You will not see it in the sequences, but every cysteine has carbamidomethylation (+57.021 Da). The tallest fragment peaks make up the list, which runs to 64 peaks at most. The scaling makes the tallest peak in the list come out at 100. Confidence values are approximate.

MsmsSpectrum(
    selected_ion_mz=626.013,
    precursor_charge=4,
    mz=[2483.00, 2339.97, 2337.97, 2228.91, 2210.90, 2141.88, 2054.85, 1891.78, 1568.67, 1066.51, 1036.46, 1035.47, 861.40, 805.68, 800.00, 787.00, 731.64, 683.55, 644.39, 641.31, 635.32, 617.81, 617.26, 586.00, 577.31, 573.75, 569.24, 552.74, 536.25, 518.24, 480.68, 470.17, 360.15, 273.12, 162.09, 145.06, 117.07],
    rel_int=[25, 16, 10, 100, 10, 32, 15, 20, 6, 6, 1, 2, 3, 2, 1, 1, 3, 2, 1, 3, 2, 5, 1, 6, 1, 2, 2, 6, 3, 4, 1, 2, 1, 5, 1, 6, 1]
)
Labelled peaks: 641.31: y6, 861.40: y8, 1035.47: y10, 518.24: y10^2+, 1568.67: y16, 569.24: y17^3+, 1891.78: y19, 2054.85: y20, 2141.88: y21, 2228.91: y22, 145.06: b2, 273.12: b3, 360.15: b4, 573.75: y11-NH3^2+, 617.26: y12-NH3^2+, 2210.90: y22-H2O, 2339.97: y23-NH3, 117.07: a2
Suggested sequence: SGQSSYGQ(+0.98)HSSGSSQSSGYGQHGSR
ID confidence: 60%
Alternatives: SGQSSYGQHSSGSSQ(+0.98)SSGYGQHGSR (20%)
Same sequence; the site is what is uncertain.
Precursor neutral mass: 2500.023 Da

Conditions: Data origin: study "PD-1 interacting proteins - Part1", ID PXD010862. The sample originates from Mus musculus. Sample conditions: material: CD4+ effector T cells; extract: Strep-Tactin affinity purification of PD-1 complexes. Protease used: trypsin. Run on Orbitrap Fusion Lumos. Peaks come from MaxQuant's processed lists, in which most multiply charged fragments are given as 1+.